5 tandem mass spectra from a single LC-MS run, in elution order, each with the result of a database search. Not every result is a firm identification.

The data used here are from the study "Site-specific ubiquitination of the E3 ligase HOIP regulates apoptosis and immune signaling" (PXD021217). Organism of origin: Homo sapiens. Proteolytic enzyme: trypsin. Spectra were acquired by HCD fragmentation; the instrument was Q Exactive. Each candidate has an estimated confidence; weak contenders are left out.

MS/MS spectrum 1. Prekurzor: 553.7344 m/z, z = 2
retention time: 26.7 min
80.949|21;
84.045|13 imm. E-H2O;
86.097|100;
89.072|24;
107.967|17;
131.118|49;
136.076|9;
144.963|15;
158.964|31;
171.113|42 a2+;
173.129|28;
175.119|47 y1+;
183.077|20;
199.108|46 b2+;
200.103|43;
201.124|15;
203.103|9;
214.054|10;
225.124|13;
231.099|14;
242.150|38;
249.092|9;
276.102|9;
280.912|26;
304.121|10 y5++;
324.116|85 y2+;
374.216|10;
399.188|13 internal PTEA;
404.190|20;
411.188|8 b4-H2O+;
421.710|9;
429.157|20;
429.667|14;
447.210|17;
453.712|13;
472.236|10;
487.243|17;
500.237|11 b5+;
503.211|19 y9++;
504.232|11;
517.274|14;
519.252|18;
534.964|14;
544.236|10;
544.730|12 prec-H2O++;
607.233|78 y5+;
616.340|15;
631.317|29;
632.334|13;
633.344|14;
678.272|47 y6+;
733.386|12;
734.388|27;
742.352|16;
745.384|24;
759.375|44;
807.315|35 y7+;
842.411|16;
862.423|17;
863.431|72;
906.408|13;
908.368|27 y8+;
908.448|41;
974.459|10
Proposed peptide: TPTEAPADC[+45.9877]R (probable)
Likely also present: AQYEEIAQR, charge 2, m/z 554.28; its peaks: b2+ 200.103, y3+ 374.216, y5+ 616.340, y6+ 745.384, y7+ 908.448

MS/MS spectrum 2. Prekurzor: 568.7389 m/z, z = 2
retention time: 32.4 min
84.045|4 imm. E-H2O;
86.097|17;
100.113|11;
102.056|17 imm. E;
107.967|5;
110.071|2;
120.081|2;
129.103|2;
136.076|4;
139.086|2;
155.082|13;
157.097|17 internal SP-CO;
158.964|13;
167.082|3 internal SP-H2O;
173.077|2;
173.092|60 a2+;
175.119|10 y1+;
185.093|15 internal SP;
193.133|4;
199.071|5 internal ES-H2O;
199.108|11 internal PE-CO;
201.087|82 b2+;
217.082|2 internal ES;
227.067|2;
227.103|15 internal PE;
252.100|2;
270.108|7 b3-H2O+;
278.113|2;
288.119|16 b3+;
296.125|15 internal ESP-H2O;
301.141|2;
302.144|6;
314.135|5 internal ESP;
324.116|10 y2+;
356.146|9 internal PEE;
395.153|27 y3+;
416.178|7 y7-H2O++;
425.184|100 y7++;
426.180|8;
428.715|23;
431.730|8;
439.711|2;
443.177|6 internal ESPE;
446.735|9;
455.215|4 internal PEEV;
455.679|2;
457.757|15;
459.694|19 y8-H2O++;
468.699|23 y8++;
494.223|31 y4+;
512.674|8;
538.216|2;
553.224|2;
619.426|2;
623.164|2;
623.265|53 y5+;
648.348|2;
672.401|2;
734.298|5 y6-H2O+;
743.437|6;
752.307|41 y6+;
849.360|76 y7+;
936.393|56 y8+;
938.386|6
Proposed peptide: AESPEEVAC[+45.9877]R (probable)

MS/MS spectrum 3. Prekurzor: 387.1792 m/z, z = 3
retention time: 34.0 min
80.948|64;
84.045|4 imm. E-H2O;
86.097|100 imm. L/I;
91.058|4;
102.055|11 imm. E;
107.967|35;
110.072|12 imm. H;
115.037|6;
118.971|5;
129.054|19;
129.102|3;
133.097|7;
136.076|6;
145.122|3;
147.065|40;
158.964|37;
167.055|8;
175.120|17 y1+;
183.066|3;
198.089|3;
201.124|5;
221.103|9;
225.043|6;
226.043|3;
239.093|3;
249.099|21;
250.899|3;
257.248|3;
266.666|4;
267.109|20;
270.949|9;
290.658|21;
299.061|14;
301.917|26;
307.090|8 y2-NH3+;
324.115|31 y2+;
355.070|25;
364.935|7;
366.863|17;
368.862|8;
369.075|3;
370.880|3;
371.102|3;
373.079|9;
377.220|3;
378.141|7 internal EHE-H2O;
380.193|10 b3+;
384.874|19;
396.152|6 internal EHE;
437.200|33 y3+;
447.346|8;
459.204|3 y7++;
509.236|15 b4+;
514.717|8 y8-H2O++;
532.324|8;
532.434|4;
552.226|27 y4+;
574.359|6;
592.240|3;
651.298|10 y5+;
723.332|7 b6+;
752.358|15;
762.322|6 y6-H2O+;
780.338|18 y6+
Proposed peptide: LEHEVDLC[+45.9877]R (probable)

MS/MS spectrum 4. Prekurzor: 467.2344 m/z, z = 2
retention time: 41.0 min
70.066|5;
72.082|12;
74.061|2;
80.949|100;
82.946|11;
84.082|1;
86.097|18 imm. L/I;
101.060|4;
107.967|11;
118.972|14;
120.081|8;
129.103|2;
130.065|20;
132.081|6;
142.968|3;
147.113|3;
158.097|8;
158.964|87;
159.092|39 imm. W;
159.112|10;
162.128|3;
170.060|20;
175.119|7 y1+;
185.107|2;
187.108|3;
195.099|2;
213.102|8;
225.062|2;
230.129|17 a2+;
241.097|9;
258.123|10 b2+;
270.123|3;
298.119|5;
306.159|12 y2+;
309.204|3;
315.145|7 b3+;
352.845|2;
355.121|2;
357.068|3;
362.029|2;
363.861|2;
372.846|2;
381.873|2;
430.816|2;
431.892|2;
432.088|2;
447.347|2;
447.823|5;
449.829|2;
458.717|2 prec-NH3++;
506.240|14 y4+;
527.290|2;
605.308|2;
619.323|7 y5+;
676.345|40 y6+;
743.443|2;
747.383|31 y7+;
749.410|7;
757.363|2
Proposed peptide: WAGLAEMR (confident)
Share of listed intensity explained: 33%

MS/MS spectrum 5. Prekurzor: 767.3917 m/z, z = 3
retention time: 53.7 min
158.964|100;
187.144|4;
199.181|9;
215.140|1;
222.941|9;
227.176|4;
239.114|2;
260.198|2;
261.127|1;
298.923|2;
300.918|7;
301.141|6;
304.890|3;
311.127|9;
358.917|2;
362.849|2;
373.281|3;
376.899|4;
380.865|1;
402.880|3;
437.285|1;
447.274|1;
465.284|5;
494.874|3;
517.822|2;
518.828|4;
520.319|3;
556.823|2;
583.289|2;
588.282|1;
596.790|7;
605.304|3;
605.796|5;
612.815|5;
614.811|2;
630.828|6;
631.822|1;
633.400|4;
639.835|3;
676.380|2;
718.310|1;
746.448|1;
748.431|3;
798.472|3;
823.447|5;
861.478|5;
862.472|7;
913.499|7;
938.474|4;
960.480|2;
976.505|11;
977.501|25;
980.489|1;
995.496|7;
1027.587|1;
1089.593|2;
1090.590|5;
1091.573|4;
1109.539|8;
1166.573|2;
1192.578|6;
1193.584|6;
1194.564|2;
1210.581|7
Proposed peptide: unknown